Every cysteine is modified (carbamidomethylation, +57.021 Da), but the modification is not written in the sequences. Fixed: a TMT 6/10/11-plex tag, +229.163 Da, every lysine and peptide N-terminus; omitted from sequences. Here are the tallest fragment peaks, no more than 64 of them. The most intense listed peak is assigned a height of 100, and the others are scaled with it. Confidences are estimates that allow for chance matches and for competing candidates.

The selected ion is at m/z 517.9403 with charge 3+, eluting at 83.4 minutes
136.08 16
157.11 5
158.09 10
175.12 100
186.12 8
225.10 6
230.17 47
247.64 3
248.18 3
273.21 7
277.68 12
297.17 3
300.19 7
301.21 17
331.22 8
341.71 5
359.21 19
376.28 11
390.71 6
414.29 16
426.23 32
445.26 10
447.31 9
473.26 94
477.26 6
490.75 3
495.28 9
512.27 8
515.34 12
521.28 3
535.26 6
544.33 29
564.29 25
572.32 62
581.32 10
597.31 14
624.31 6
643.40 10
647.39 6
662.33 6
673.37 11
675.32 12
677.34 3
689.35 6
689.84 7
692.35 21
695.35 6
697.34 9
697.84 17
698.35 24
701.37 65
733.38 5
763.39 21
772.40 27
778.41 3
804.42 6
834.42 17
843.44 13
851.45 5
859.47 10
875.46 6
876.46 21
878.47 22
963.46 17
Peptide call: ENVEAAQSYRR (confidence 99%)
Mods: only the fixed ones
Elemental formula: C62[13C]4H107N20[15N]O22
Monoisotopic mass: 1550.8004 Da
Mass error: -0.9 ppm
Matched intensity: 71%
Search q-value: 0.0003
Protein's organism: Homo sapiens
Neutral mass: 1550.799 Da
Peak identities:
136.08 16 immonium Y
157.11 5 y1-H2O
158.09 10 y1-NH3
175.12 100 y1
186.12 8 ?
225.10 6 ?
230.17 47 whole tag
247.64 3 y3++
248.18 3 ?
273.21 7 ?
277.68 12 ?
297.17 3 ?
300.19 7 ?
301.21 17 ?
331.22 8 y2
341.71 5 ?
359.21 19 b1
376.28 11 ?
390.71 6 y6++
414.29 16 ?
426.23 32 y7++
445.26 10 a2
447.31 9 ?
473.26 94 b2
477.26 6 y3-NH3
490.75 3 y8++
495.28 9 ?
512.27 8 precursor-NH3+++
515.34 12 ?
521.28 3 ?
535.26 6 QSYR internal
544.33 29 a3
564.29 25 y4-NH3
572.32 62 b3
581.32 10 y4
597.31 14 y10++
624.31 6 ?
643.40 10 ?
647.39 6 ?
662.33 6 ?
673.37 11 a4
675.32 12 ?
677.34 3 ?
689.35 6 b10++
689.84 7 b10++ M+1
692.35 21 y5-NH3
695.35 6 ?
697.34 9 ?
697.84 17 ?
698.35 24 ?
701.37 65 b4
733.38 5 ?
763.39 21 y6-NH3
772.40 27 b5
778.41 3 ?
804.42 6 ?
834.42 17 y7-NH3
843.44 13 b6
851.45 5 y7
859.47 10 ?
875.46 6 ?
876.46 21 ?
878.47 22 ?
963.46 17 y8-NH3

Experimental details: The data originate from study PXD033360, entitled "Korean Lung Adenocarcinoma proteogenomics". This sample is of Homo sapiens origin. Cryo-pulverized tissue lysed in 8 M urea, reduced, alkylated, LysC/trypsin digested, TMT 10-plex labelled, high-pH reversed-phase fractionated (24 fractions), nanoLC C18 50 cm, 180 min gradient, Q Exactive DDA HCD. Experimental condition: material: lung tissue; clinical group: never-smoker lung adenocarcinoma without EGFR or ALK alteration; extract: tryptic peptides, high-pH reversed-phase fraction, global proteome; fraction: 11. Protease: trypsin. Spectra from Q Exactive, fragmentation method HCD.